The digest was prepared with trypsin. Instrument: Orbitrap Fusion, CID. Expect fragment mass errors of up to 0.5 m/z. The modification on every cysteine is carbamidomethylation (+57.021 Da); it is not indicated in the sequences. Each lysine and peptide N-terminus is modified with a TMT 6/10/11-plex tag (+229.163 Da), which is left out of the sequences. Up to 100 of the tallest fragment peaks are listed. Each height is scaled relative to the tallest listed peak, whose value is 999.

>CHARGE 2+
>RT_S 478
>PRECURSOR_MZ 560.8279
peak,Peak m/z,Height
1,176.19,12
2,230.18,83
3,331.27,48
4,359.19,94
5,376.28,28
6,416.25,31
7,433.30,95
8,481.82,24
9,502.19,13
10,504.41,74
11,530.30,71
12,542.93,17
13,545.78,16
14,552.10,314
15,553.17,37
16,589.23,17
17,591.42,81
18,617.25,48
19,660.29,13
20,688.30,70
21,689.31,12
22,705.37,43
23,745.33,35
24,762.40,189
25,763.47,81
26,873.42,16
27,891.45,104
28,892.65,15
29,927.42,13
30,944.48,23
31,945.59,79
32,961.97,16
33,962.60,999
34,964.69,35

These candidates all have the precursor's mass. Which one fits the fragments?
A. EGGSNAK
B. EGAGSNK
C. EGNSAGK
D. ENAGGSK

C, sequence EGNSAGK. Match counts for b and y ions: 6 for A, 6 for B, 12 for C and 4 for D.

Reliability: 99%
Matched peaks:
376.28  y1+
433.30  y2+
504.41  y3+
591.42  y4+
705.37  y5+
762.40  y6+
359.19  b1+
530.30  b3+
617.25  b4+
688.30  b5+
745.33  b6+
331.27  a1+
552.10  precursor-H2O++
689.31  b5+ iso1
763.47  y6+ iso1